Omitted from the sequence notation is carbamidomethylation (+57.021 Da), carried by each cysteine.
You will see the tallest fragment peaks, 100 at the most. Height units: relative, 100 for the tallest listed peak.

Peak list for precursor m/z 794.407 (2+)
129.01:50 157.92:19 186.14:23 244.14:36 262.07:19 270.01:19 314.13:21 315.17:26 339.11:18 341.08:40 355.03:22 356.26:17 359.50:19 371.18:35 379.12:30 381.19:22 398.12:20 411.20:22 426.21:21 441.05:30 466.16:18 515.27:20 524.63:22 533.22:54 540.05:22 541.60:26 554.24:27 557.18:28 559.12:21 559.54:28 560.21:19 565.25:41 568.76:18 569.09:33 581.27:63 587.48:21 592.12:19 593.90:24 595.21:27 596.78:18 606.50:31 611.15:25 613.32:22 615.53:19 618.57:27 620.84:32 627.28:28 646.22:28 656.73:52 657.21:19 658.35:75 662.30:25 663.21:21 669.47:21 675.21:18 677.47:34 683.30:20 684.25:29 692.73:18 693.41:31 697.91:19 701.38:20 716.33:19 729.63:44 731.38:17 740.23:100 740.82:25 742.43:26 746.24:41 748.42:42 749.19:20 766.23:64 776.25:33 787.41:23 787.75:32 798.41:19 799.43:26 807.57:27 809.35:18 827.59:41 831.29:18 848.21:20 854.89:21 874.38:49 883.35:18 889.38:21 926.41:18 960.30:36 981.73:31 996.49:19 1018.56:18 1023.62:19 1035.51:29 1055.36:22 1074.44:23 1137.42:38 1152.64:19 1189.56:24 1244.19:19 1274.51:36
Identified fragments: 244.14 = y2 +PK; 315.17 = y3 +A; 533.22 = y5 +MS; 662.30 = y6 +E; 1074.44 = y10; 1274.51 = y12 +EA; 766.23 = y14++ +KQ; 186.14 = b2 +GK; 314.13 = b3 +Q; 742.43 = b7; 926.41 = b9 +AI; 1055.36 = b10 +E; 129.01 = y1-H2O; 426.21 = b4-NH3
Proposed sequence: GKQEAEVAIEMSAPK [firm]
Modified residues: none | Chemical formula: C67H114N18O24S | Theoretical neutral mass: 1586.7974 Da | Share of listed intensity explained: 16% | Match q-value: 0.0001 | Source protein: L-glutamate gamma-semialdehyde dehydrogenase (Tery_3446, Q10YY5) | Residues: 844-858 | Observed mass: 1586.799 Da | Order taken from the database: E4-A5, E6-V7, A8-I9, M11-S12, P14-K15

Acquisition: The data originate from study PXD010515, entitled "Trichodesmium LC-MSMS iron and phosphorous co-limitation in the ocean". The material is from Trichodesmium erythraeum IMS101. Conditions of this sample: strain: IMS101. The protease here was trypsin. Instrument of acquisition: Orbitrap Fusion. Fragment tolerance: 0.5 m/z.